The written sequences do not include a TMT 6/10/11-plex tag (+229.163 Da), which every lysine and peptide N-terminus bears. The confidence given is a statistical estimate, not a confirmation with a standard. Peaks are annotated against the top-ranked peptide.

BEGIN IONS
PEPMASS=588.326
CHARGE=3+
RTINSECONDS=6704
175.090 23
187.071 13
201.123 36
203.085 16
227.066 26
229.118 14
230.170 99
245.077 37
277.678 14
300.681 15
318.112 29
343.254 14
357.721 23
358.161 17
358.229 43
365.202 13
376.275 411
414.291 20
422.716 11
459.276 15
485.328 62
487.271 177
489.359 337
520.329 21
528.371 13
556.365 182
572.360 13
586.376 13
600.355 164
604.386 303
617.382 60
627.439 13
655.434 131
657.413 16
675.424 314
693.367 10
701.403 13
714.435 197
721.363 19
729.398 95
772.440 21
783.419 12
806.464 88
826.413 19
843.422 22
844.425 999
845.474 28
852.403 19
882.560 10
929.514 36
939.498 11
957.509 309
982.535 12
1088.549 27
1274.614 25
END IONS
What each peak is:
- 376.275: y1 +K
- 489.359: y2 +I
- 604.386: y3 +D
- 675.424: y4 +A
- 806.464: y5 +M
- 358.229: b1 +Q
- 487.271: b2 +E
- 600.355: b3 +L
- 729.398: b4 +E
- 844.425: b5 +D
- 957.509: b6 +L
- 1088.549: b7 +M
- 1274.614: b9 +AD
- 586.376: y3-H2O
- 657.413: y4-H2O
- 826.413: b5-H2O
- 939.498: b6-H2O
- 459.276: a2
- 572.360: a3
- 701.403: a4
- 929.514: a6
- 175.090: MA-CO internal
- 187.071: AD internal
- 201.123: DL-CO internal
- 203.085: MA internal
- 227.066: ED-H2O internal
- 229.118: DL internal
- 245.077: ED internal
- 318.112: MAD internal
- 358.161: LED internal
- 230.170: cleaved tag
Proposed sequence: QELEDLMADIK
Confidence: secure
Molecular formula: C71[13C]8H133N15[15N]2O25S
Monoisotopic mass: 1761.9588 Da
Explained intensity: 80%
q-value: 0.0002
Organism: Drosophila melanogaster
Neutral mass: 1761.956 Da

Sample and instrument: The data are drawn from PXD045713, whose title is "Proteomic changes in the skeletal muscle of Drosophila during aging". In terms of species, the sample is from Drosophila melanogaster. Digest: trypsin. Fragmentation by HCD; spectra measured on Orbitrap Fusion.